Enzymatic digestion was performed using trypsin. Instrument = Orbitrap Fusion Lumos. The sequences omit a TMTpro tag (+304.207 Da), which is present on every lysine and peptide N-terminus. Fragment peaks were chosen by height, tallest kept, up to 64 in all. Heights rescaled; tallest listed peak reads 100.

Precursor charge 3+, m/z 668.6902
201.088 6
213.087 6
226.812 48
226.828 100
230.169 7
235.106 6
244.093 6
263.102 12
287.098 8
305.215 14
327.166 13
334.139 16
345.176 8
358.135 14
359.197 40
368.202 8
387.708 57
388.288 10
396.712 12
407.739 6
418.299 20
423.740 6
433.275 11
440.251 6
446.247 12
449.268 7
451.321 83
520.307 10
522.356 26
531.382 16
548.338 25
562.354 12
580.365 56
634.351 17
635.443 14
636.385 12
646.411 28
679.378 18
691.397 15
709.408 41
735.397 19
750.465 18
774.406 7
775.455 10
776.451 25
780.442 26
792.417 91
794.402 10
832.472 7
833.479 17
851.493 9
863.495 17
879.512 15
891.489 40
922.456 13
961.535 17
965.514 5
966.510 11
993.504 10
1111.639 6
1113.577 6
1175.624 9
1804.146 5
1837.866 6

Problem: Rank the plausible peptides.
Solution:
#1 GASNTGVFDAAEEK, 99%

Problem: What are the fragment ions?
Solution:
451.321 y1 +K
580.365 y2 +E
709.408 y3 +E
780.442 y4 +A
966.510 y6 +DA
1113.577 y7 +F
433.275 b2 +GA
520.307 b3 +S
634.351 b4 +N
735.397 b5 +T
792.417 b6 +G
891.489 b7 +V
562.354 y2-H2O
691.397 y3-H2O
833.479 y5-H2O
774.406 b6-H2O
863.495 a7
334.139 int(FDA)
305.215 tag ion